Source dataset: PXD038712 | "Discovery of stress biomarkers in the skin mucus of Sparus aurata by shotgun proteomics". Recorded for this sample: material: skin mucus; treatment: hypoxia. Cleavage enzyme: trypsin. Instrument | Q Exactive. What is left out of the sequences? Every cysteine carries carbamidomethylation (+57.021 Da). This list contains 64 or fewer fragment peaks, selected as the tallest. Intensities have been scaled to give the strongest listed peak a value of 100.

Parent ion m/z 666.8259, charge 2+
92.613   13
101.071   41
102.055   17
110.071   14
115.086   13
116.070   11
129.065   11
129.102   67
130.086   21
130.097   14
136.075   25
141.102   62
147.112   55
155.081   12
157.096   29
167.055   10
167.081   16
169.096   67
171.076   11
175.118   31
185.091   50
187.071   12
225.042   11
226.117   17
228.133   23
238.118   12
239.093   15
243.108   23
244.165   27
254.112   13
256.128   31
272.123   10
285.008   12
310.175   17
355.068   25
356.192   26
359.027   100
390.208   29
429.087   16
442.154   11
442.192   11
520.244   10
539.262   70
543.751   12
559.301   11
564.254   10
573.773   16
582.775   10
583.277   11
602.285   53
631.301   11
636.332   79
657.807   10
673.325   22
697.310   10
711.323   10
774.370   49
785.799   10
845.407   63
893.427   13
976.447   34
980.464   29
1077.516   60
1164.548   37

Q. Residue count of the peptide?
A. 13 residues.

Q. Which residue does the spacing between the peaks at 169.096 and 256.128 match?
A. The spacing comes out at 87.032. That corresponds to serine (S), residue mass 87.032.

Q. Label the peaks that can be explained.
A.
* 101.07 = Imm-Q
* 102.06 = Imm-E
* 129.10 = y1-H2O+
* 130.09 = y1-NH3+
* 136.08 = Imm-Y
* 141.10 = a2+
* 147.11 = y1+
* 169.10 = b2+
* 228.13 = a3+
* 238.12 = b3-H2O+
* 254.11 = SPS-H2O internal
* 256.13 = b3+
* 272.12 = SPS internal
* 310.18 = y2+
* 442.19 = PSEQ internal
* 539.26 = y10++
* 573.77 = y11-H2O++
* 582.78 = y11++
* 583.28 = y11++ M+1
* 631.30 = y12++
* 636.33 = y6+
* 697.31 = b7+
* 893.43 = y8+
* 980.46 = y9+
* 1077.52 = y10+
* 1164.55 = y11+

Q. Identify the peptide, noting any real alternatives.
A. APSPSEQPASAYK
How sure: 99%

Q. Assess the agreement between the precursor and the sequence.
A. With a calculated m/z of 666.8251, the error comes to +1.1 ppm.